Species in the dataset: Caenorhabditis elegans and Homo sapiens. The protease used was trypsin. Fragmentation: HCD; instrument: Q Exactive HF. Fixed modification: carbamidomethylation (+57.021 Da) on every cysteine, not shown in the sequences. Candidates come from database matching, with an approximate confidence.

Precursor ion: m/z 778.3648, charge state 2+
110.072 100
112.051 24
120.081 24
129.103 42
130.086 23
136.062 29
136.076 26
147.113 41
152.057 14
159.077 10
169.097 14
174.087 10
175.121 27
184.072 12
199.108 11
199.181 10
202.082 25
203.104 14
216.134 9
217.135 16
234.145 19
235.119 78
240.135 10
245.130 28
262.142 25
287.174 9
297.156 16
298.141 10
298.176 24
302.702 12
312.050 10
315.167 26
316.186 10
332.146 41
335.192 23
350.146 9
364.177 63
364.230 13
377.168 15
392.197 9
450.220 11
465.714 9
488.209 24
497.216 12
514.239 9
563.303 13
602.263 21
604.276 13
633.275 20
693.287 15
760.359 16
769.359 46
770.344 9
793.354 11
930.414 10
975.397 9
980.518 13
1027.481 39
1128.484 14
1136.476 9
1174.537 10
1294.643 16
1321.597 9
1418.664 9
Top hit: HPFFPHDDIDTSK (almost certain, 99%)
Chemical formula: C71H98N18O22
Theoretical neutral mass: 1554.7103 Da
Matched intensity: 57%
Cleavages seen: 11 of 12
Species: Caenorhabditis elegans
Measured neutral mass: 1554.715 Da
Fragment annotation: 110.07 -> imm(H) | 120.08 -> imm(F) | 129.10 -> y1-H2O | 130.09 -> y1-NH3 | 147.11 -> y1 | 216.13 -> y2-H2O | 217.14 -> internal PF-CO | 234.15 -> y2 | 235.12 -> b2 | 245.13 -> internal PF | 335.19 -> y3 | 350.15 -> internal PHD | 364.18 -> b3-H2O | 392.20 -> internal PFF | 450.22 -> y4 | 465.71 -> y8++ | 488.21 -> b8-H2O++ | 497.22 -> b8++ | 514.24 -> y9++ | 563.30 -> y5 | 602.26 -> b10-H2O++ | 693.29 -> internal PHDDID | 769.36 -> parent-H2O++ | 793.35 -> y7 | 930.41 -> y8 | 975.40 -> b8-H2O | 1027.48 -> y9 | 1174.54 -> y10 | 1321.60 -> y11 | 1418.66 -> y12